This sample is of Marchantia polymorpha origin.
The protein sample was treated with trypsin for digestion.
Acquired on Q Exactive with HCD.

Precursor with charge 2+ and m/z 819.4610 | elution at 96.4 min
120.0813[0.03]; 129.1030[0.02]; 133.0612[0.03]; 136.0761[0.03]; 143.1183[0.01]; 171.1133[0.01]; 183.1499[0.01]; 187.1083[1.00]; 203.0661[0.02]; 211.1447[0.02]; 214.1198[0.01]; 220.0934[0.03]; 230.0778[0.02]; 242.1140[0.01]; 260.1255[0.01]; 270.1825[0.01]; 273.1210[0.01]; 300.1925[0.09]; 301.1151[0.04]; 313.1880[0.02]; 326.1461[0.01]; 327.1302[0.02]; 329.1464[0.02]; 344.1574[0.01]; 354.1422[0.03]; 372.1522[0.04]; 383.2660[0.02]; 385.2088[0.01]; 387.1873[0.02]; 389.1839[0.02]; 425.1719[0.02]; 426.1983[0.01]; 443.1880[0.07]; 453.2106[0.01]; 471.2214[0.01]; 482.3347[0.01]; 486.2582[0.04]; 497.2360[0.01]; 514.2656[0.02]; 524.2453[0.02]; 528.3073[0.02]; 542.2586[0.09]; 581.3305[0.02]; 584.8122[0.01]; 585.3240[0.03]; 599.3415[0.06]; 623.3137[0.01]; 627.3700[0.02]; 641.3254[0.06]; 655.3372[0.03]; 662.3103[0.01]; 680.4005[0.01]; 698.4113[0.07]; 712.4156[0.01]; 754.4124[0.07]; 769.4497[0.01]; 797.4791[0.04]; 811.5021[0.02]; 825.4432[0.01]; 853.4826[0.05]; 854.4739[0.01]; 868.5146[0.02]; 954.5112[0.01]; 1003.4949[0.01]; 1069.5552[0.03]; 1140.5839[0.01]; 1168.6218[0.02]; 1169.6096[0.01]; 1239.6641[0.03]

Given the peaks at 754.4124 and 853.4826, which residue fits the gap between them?
gap=99.0702; residue=valine (V); residue mass=99.0684

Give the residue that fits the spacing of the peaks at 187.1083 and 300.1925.
With a residue mass of 113.0841, leucine or isoleucine (L/I) matches the gap of 113.0842.

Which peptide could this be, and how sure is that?
GGDAAAVVLVTDVAVLPA 0.99

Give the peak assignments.
y2 187.1083; y3 300.1925; b7 542.2586; b6 443.1880; b9 754.4124; b8 641.3254; b10 853.4826; b5 372.1522; b4 301.1151; b12 1069.5552; b5-H2O 354.1422; b14 1239.6641; internal-LP 211.1447; b3 230.0778; a7 514.2656; b13 1168.6218; internal-AAAV 313.1880; internal-TDVA 387.1873; b7-H2O 524.2453; internal-AVVL 383.2660; internal-DAAA 329.1464; internal-AV 171.1133; a5 344.1574; b8-H2O 623.3137; internal-LP-CO 183.1499; internal-AAA 214.1198; internal-AVV 270.1825; a4 273.1210; internal-AV-CO 143.1183; internal-DVAV 385.2088

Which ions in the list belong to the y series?
y2 and y3.

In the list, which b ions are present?
b3, b4, b5, b6, b7, b8, b9, b10, b12, b13 and b14.

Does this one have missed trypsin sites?
Count: 0.

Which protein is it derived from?
Anamorsin homolog (Mp_5g14280, A0AAF6BI97), residues 2 to 19.